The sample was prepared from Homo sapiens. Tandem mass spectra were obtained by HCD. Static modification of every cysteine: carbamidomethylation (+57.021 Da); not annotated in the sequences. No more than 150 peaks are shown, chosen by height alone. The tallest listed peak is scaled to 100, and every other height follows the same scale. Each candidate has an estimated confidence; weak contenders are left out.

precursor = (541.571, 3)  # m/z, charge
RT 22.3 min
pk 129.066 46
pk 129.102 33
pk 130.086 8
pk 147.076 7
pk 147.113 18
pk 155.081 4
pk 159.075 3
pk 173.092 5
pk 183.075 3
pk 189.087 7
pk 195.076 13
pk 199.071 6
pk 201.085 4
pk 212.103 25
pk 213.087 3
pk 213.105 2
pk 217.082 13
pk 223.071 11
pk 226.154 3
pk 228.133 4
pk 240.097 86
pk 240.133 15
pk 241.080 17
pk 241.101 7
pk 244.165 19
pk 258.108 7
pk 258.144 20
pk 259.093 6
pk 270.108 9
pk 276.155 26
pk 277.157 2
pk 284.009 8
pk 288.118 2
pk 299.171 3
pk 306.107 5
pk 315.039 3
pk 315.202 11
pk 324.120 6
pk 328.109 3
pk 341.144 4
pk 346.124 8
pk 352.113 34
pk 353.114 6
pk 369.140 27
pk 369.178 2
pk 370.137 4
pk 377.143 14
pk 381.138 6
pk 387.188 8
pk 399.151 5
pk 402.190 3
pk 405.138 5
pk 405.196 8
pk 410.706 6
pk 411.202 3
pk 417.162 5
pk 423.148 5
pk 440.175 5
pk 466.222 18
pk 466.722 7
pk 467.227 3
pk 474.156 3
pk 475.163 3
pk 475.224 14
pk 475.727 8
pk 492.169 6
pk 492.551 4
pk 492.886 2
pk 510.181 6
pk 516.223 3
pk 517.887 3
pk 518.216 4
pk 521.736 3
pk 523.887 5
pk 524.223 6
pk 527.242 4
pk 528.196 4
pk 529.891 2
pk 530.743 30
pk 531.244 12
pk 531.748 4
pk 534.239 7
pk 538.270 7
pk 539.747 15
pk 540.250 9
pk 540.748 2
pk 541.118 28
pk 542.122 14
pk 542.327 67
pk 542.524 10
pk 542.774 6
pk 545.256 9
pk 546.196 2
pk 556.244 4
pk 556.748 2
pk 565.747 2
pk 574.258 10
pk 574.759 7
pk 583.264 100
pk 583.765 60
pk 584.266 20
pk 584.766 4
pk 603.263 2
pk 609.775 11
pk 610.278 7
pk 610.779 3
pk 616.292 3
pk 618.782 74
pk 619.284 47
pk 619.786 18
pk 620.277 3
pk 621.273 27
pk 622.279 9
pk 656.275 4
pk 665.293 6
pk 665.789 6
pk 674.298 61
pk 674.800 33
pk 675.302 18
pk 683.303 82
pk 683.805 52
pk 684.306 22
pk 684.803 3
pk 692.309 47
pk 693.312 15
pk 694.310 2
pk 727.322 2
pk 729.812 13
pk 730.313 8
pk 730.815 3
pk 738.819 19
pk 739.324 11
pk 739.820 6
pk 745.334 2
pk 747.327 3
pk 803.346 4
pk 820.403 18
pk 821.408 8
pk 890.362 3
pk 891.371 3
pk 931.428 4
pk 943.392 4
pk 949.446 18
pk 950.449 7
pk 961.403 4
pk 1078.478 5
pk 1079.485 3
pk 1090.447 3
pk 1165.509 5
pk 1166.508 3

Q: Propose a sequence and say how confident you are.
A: EQEASEEKASEEEK
Conf.: firm, 99%

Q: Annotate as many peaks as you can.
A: 147.11 [y1] | 276.16 [y2] | 405.20 [y3] | 534.24 [y4] | 621.27 [y5] | 692.31 [y6] | 820.40 [y7] | 410.71 [y7++] | 949.45 [y8] | 475.22 [y8++] | 1078.48 [y9] | 539.75 [y9++] | 1165.51 [y10] | 583.26 [y10++] | 618.78 [y11++] | 683.30 [y12++] | 747.33 [y13++] | 258.11 [b2] | 129.10 [y1-H2O] | 130.09 [y1-NH3] | 258.14 [y2-H2O] | 387.19 [y3-H2O] | 516.22 [y4-H2O] | 603.26 [y5-H2O] | 674.30 [y6-H2O] | 402.19 [y7-NH3++] | 931.43 [y8-H2O] | 466.22 [y8-H2O++] | 530.74 [y9-H2O++] | 574.26 [y10-H2O++] | 609.78 [y11-H2O++] | 738.82 [y13-NH3++] | 240.10 [b2-H2O] | 241.08 [b2-NH3] | 369.14 [b3-H2O] | 440.18 [b4-H2O] | 528.20 [b5-NH3] | 159.08 [internal AS] | 173.09 [internal EA-CO] | 183.08 [internal EA-H2O] | 189.09 [internal SE-CO] | 199.07 [internal SE-H2O] | 201.09 [internal EA] | 217.08 [internal SE] | 259.09 [internal EE] | 270.11 [internal EAS-H2O] | 288.12 [internal EAS] | 346.12 [internal SEE] | 417.16 [internal EASE] | 475.16 [internal SEEE] | 241.10 [b2-H2O iso1] | 277.16 [y2 iso1] | 466.72 [y8-H2O++ iso1] | 467.23 [y8-H2O++ iso2] | 475.73 [y8++ iso1] | 531.24 [y9-H2O++ iso1] | 531.75 [y9-H2O++ iso2] | 540.25 [y9++ iso1] | 540.75 [y9++ iso2] | 574.76 [y10-H2O++ iso1] | 583.77 [y10++ iso1] | 584.27 [y10++ iso2] | 584.77 [y10++ iso3] | 610.28 [y11-H2O++ iso1] | 610.78 [y11-H2O++ iso2] | 619.28 [y11++ iso1] | 619.79 [y11++ iso2] | 622.28 [y5 iso1] | 675.30 [y6-H2O iso1] | 683.81 [y12++ iso1] | 684.31 [y12++ iso2] | 684.80 [y12++ iso3] | 693.31 [y6 iso1] | 694.31 [y6 iso2] | 739.32 [y13-NH3++ iso1] | 739.82 [y13-NH3++ iso2] | 821.41 [y7 iso1] | 950.45 [y8 iso1] | 1079.49 [y9 iso1] | 1166.51 [y10 iso1]